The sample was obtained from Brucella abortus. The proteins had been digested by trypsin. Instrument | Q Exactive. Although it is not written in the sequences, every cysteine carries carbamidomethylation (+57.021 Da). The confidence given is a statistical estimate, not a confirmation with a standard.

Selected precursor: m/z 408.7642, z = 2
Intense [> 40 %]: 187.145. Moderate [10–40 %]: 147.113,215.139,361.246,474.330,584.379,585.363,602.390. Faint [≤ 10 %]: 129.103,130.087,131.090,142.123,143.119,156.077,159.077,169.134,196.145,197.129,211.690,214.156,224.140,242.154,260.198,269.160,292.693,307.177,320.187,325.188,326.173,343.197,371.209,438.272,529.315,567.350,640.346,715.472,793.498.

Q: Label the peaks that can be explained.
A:
187.145	a2
602.390	y5
585.363	y5-NH3
361.246	y3
474.330	y4
584.379	y5-H2O
147.113	y1
215.139	b2
260.198	y2
715.472	y6
325.188	b3-H2O
343.197	b3
129.103	y1-H2O
130.087	y1-NH3
326.173	b3-NH3
438.272	b4-H2O
197.129	b2-H2O
292.693	y5-H2O²⁺

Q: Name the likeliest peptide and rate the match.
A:
  TLQITLK, 0.99

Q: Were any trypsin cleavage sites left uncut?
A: None present.